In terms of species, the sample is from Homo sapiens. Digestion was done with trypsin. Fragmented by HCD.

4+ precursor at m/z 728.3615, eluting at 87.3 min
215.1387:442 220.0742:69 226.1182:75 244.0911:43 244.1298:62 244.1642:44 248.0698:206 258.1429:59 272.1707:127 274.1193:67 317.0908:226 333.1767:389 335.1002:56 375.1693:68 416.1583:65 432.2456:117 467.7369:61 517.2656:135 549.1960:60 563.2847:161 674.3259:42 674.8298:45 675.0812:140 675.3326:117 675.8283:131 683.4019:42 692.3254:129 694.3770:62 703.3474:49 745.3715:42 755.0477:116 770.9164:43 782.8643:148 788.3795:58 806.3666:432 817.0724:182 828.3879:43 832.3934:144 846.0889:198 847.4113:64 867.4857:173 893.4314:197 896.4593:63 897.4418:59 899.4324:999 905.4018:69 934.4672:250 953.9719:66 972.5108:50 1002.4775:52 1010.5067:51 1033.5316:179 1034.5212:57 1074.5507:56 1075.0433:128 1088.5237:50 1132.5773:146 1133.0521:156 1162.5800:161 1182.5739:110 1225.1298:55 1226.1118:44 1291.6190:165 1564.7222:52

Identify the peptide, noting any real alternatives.
TIC(cam)SSVDKLDKVSWEEVKNEMVGEK (almost certain, 99%)

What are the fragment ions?
333.1767 -> y3 | 432.2456 -> y4 | 563.2847 -> y5 | 692.3254 -> y6 | 806.3666 -> y7 | 934.4672 -> y8 | 467.7369 -> y8++ | 1033.5316 -> y9 | 517.2656 -> y9++ | 1162.5800 -> y10 | 1291.6190 -> y11 | 1564.7222 -> y13 | 782.8643 -> y13++ | 832.3934 -> y14++ | 896.4593 -> y15++ | 953.9719 -> y16++ | 1010.5067 -> y17++ | 1074.5507 -> y18++ | 755.0477 -> y19+++ | 1225.1298 -> y21++ | 817.0724 -> y21+++ | 846.0889 -> y22+++ | 899.4324 -> y23+++ | 674.8298 -> y23++++ | 215.1387 -> b2 | 375.1693 -> b3 | 258.1429 -> y2-H2O | 674.3259 -> y6-H2O | 220.0742 -> int. C(cam)S-CO | 244.0911 -> int. NE | 244.1298 -> int. DK | 248.0698 -> int. C(cam)S | 274.1193 -> int. IC(cam) | 317.0908 -> int. C(cam)SS-H2O | 335.1002 -> int. C(cam)SS | 675.0812 -> y23++++ isotope | 675.3326 -> y23++++ 2nd isotope | 1075.0433 -> y18++ isotope